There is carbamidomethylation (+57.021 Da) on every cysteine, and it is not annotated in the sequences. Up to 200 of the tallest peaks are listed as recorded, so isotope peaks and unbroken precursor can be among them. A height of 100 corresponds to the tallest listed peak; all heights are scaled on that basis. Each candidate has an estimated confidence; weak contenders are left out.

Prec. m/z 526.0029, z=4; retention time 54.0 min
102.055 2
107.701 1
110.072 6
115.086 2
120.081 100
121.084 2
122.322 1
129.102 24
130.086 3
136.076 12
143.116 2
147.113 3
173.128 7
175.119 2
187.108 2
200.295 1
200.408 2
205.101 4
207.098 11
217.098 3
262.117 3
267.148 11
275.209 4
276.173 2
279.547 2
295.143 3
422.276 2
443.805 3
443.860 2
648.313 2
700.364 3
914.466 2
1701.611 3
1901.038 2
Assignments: 147.113 (y(1)) | 275.209 (y(2)) | 422.276 (y(3)) | 700.364 (y(5)) | 267.148 (y(6)+++) | 914.466 (y(7)) | 295.143 (b(2)) | 129.102 (y(1)-H2O) | 130.086 (y(1)-NH3) | 262.117 (internal FN) | 276.173 (internal FK) | 648.313 (internal PQHDAV) | 110.072 (Imm-H) | 120.081 (Imm-F) | 136.076 (Imm-Y) | 121.084 (Imm-F isotope)
Putative IDs:
#1 FFNPQHDAVMDVDYFKK [0.90]
Precursor error: +2.4 ppm
Share of listed intensity explained: 78%
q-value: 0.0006
Neutral mass: 2099.982 Da
Order not shown by the fragments: N3-M10, D13-Y14

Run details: Sample details: material: cell pellet. Protease used: trypsin. Measured on Q Exactive.